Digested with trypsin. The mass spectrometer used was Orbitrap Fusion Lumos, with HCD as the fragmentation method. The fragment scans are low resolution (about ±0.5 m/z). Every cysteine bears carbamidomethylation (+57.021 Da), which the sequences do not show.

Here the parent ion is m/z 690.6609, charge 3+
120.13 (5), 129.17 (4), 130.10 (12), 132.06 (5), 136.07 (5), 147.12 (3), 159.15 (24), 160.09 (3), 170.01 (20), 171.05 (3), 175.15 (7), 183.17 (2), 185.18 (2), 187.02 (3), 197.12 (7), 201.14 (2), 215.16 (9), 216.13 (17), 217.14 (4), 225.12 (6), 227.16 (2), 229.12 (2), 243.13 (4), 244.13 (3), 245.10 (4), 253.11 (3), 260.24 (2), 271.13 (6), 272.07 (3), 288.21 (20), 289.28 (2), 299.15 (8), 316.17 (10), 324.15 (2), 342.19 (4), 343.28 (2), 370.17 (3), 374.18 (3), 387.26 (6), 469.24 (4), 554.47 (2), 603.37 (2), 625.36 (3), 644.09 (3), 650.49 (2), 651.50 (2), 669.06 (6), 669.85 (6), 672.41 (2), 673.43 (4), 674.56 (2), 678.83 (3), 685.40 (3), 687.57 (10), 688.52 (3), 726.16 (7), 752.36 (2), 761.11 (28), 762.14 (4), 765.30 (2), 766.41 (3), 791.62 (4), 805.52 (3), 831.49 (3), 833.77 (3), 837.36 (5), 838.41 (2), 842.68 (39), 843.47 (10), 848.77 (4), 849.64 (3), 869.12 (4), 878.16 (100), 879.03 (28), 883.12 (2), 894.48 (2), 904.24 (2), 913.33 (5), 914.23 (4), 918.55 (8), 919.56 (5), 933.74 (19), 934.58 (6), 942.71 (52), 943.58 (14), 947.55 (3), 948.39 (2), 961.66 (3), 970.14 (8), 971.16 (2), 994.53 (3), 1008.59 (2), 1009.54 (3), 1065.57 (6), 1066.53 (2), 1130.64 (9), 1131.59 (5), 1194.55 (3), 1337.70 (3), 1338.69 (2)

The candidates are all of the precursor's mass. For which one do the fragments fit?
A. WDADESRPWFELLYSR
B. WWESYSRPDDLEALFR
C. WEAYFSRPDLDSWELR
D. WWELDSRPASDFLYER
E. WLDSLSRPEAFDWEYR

(C)

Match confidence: very high
Annotation: 120.13 = imm. F, 136.07 = imm. Y, 159.15 = imm. W, 175.15 = y1, 288.21 = y2, 299.15 = b2-NH3, 316.17 = b2, 387.26 = b3, 603.37 = y4, 672.41 = y5-H2O, 687.57 = y11++, 761.11 = y12++, 805.52 = y6, 842.68 = y13++, 878.16 = y14++, 918.55 = y7, 919.56 = y7 M+1, 933.74 = y15-H2O++, 942.71 = y15++, 1130.64 = y9, 1131.59 = y9 M+1